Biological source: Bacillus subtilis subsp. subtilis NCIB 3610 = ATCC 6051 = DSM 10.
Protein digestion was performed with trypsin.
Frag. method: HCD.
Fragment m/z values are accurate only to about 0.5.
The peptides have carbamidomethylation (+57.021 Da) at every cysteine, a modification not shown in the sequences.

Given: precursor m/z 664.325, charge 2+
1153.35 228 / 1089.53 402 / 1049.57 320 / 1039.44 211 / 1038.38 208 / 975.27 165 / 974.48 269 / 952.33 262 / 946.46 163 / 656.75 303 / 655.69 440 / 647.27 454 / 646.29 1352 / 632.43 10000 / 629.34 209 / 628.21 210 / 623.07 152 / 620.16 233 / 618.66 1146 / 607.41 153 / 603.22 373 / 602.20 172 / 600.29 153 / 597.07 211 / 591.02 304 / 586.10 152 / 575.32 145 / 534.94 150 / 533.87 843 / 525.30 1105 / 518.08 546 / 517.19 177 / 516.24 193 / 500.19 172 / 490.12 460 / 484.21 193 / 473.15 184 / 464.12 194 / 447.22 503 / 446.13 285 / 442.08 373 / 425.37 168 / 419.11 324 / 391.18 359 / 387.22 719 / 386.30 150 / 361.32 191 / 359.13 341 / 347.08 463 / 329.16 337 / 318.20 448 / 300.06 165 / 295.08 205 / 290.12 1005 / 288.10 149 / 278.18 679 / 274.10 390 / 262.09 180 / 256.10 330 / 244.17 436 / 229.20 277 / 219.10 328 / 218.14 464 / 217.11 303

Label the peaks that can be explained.
290.12: y2, 419.11: y3, 603.22: y5, 533.87: y9++, 591.02: y10++, 359.13: b3, 1038.38: b9, 1153.35: b10, 1049.57: y9-NH3, 244.17: b2-H2O

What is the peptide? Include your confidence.
M[Oxidation]NPPLRSPEDR (prob. 99%)

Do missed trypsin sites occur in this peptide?
1 missed: after R6.

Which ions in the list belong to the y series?
y2, y3, y5, y9 and y10.

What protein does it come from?
Dihydroorotase (pyrC, P25995), residues 276 to 286.